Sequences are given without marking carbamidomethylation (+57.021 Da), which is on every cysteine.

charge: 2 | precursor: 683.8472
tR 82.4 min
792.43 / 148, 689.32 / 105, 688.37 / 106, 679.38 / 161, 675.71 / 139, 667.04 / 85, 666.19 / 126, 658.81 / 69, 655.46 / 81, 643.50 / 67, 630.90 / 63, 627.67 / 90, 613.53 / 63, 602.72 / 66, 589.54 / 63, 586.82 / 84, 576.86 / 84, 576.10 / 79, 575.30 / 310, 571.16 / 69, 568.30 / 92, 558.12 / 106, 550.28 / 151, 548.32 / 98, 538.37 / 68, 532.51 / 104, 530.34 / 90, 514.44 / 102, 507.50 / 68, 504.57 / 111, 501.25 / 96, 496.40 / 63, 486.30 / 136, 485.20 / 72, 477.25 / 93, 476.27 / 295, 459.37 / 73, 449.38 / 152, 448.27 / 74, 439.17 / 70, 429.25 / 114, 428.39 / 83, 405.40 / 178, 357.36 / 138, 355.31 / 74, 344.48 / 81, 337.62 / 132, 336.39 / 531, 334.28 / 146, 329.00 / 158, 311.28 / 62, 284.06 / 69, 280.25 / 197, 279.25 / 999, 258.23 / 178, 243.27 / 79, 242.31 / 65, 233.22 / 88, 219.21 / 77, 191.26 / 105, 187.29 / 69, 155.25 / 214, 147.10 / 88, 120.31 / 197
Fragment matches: {"191.26": "a2", "219.21": "b2", "279.25": "y2", "334.28": "b3", "336.39": "y3", "405.40": "b4", "448.27": "a5", "449.38": "y4", "476.27": "b5", "477.25": "b5 isotope", "550.28": "y5", "575.30": "b6", "576.10": "b6 isotope", "679.38": "y6", "688.37": "b7", "792.43": "y7"}
Candidates, best first: {"FADAAVLETLGPY": "secure"}
Modifications: none | Molecular formula: C64H95N13O20 | Calculated mass: 1365.6816 Da | Matched intensity: 43% | Cleavages seen: 10 of 12 | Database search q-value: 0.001 | Source protein: Retinol-binding protein 3 (Rbp3, P49194) | Protein positions: 445-457 | Protein's organism: Mus musculus | Cleavage: one end was not made by the enzyme | Order taken from the database: F1-A2, P12-Y13

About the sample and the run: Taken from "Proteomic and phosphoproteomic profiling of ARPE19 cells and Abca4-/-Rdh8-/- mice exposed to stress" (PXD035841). The study's record names Homo sapiens and Mus musculus. Experimental condition: genotype: Abca4-/-Rdh8-/- double knockout; material: retina. Protease for the digest: trypsin. MS instrument: Orbitrap Fusion Lumos | fragmentation: HCD. Fragments were measured at unit resolution, so match them within 0.5 m/z.